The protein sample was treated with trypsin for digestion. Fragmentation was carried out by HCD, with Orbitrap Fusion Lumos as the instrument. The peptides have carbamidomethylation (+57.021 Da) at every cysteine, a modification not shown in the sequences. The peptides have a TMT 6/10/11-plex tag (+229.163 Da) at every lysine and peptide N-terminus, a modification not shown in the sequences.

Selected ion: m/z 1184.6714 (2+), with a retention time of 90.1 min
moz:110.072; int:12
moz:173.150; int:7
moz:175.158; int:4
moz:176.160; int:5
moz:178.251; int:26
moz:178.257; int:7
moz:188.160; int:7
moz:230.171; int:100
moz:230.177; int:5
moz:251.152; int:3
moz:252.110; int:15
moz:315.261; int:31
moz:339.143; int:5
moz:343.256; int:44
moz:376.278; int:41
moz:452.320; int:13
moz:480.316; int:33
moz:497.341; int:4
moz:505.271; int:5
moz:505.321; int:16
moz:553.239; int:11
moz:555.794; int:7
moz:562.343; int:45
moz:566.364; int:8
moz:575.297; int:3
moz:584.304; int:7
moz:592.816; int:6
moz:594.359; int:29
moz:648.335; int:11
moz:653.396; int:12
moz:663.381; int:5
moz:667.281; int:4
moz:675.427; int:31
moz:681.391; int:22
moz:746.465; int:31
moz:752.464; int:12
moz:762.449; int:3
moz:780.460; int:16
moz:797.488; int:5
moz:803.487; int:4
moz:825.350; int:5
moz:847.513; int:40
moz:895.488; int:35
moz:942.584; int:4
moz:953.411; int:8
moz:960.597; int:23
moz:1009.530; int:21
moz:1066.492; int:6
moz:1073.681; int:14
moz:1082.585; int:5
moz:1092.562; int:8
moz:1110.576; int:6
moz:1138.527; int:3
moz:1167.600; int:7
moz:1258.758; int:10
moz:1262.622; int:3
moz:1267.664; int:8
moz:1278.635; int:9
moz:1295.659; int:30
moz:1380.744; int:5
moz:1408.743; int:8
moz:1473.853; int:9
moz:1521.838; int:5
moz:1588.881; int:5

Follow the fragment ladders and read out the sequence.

Precursor m/z = 1184.6714, charge = 2+, neutral mass = 2367.328 Da.

The y-ion series, read from the C-terminus, with a start of 19.018 (water plus a proton):
y1 376.278: +357.260 = K(+229.16)
y2 505.321: +129.043 = E
y3 562.343: +57.022 = G
y4 675.427: +113.084 = L/I
y5 746.465: +71.038 = A
y6 847.513: +101.048 = T
y7 960.597: +113.084 = L/I
y8 1073.681: +113.084 = L/I
y10 1258.758: +185.077 = a gap that could be A + N, or G + Q
y12 1473.853: +215.095 = a gap that could be N + T, or Q + S
y13 1588.881: +115.028 = D
Last y ion to MH+: 779.45 = an open gap

Reading the b ions from the N-terminus, with a proton (1.007) as the start:
b1 343.256: +342.249 = L/I with the terminal +229.16
b2 480.316: +137.060 = H
b3 594.359: +114.043 = N
b4 681.391: +87.032 = S
b5 780.460: +99.069 = V
b6 895.488: +115.028 = D
b7 1009.530: +114.042 = N
b8 1110.576: +101.046 = T
b9 1167.600: +57.024 = G
b10 1295.659: +128.059 = Q
b11 1408.743: +113.084 = L/I
b12 1521.838: +113.095 = L/I

Match: IHNSVDNTGQIITALGEK, calculated mass 2367.316 Da. These steps cannot tell L from I.

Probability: 99%
Peak annotations: {"376.278": "y1", "505.321": "y2", "562.343": "y3", "675.427": "y4", "746.465": "y5", "847.513": "y6", "960.597": "y7", "1073.681": "y8", "1258.758": "y10", "1473.853": "y12", "1588.881": "y13", "343.256": "b1", "480.316": "b2", "594.359": "b3", "681.391": "b4", "780.460": "b5", "895.488": "b6", "1009.530": "b7", "1110.576": "b8", "1167.600": "b9", "584.304": "b9(2+)", "1295.659": "b10", "648.335": "b10(2+)", "1408.743": "b11", "1521.838": "b12", "942.584": "y7-H2O", "663.381": "b4-H2O", "762.449": "b5-H2O", "1092.562": "b8-H2O", "575.297": "b9-H2O(2+)", "1278.635": "b10-NH3", "315.261": "a1", "452.320": "a2", "566.364": "a3", "653.396": "a4", "752.464": "a5", "1082.585": "a8", "1267.664": "a10", "1380.744": "a11", "252.110": "int HN", "339.143": "int HNS", "110.072": "Imm-H", "230.171": "whole tag"}